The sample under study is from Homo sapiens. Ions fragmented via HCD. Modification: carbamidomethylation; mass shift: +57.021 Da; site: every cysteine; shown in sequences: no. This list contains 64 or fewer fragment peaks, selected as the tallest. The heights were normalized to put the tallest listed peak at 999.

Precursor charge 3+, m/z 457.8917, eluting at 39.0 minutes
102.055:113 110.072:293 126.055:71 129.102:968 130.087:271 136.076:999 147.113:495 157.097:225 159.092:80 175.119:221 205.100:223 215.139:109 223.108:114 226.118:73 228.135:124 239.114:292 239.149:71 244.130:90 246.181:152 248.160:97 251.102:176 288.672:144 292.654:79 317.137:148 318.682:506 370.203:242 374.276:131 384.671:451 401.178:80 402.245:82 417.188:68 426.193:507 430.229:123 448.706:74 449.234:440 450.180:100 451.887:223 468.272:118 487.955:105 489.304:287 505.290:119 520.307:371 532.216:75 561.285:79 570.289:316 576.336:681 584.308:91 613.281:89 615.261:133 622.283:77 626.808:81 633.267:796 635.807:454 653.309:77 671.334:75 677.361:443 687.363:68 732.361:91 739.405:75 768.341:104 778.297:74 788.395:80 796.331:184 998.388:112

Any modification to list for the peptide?
No modifications to list.

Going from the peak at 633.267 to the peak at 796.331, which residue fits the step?
Gap of 163.064 observed, consistent with residue mass 163.063 for tyrosine (Y).

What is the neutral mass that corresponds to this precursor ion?
The expression (m/z − 1.00728) × 3 evaluates to 1370.653 Da.

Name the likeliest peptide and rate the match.
TMREDYSDKVK
Match confidence: 0.99

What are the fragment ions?
136.08,imm. Y
129.10,y1-H2O
633.27,b5
576.34,y5
147.11,y1
635.81,y10 2+
570.29,y9 2+
489.30,y4
130.09,y1-NH3
370.20,y6 2+
205.10,a2
451.89,precursor-H2O 3+
796.33,b6
251.10,internal-YS
246.18,y2
317.14,b5 2+
288.67,y5 2+
615.26,b5-H2O
374.28,y3
430.23,internal-SDKV
223.11,internal-YS-CO
102.06,imm. E
998.39,b8
244.13,internal-DK
613.28,b10 2+
626.81,y10-H2O 2+
401.18,internal-RED
561.29,y9-H2O 2+
532.22,internal-MRED
739.41,y6